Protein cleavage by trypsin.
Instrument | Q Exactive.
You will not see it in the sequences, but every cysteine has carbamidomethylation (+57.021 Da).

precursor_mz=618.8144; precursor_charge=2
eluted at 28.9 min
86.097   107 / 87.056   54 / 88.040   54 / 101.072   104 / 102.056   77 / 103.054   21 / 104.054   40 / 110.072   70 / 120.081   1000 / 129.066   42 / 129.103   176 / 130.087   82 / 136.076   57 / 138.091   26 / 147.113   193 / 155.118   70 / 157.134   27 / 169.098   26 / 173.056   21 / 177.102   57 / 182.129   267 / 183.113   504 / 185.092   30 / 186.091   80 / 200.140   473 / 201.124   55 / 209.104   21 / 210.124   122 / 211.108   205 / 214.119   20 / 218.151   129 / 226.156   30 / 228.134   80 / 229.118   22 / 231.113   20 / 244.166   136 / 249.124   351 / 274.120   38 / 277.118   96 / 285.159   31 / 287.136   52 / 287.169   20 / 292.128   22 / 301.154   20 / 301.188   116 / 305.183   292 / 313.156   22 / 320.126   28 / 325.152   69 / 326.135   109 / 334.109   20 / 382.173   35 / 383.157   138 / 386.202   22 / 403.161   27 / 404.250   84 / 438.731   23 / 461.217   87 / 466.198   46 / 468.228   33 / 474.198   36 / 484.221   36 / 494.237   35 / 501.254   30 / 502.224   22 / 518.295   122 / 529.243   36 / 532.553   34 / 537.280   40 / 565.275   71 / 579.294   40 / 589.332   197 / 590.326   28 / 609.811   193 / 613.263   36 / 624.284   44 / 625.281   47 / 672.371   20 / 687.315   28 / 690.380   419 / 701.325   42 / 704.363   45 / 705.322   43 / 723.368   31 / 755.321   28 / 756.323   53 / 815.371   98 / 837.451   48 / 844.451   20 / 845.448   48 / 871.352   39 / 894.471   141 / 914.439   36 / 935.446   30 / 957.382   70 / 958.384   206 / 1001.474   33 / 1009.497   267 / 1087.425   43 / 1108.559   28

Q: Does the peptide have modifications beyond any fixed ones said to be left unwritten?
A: The answer is no.

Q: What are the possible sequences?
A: QVDGFTANVSAK - firm

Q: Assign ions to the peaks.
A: imm N at 87.056, imm D at 88.040, a1 at 101.072, imm F at 120.081, y1-H2O at 129.103, y1-NH3 at 130.087, y1 at 147.113, int DG at 173.056, a2 at 200.140, y2-NH3 at 201.124, b2-H2O at 210.124, b2-NH3 at 211.108, int NV at 214.119, y2 at 218.151, b2 at 228.134, int FT-H2O at 231.113, int FT at 249.124, int TAN at 287.136, y3-H2O at 287.169, int NVS at 301.154, y3 at 305.183, int DGF at 320.126, b3-H2O at 325.152, b3-NH3 at 326.135, b4-H2O at 382.173, b4-NH3 at 383.157, int TANV at 386.202, y4 at 404.250, y9-H2O++ at 438.731, y5 at 518.295, b5-H2O at 529.243, y6 at 589.332, parent-H2O++ at 609.811, y7-H2O at 672.371, y7 at 690.380, b7-H2O at 701.325, b8-H2O at 815.371, y8 at 837.451, y9 at 894.471, b9-H2O at 914.439, b10-H2O at 1001.474, y10 at 1009.497, y11 at 1108.559
Probable second peptide in the scan: FESDMYCGPK (2+, m/z 617.25): y2 at 244.166, b2 at 277.118, y3 at 301.188, y4 at 461.217, y5 at 624.284, y6 at 755.321, y8 at 957.382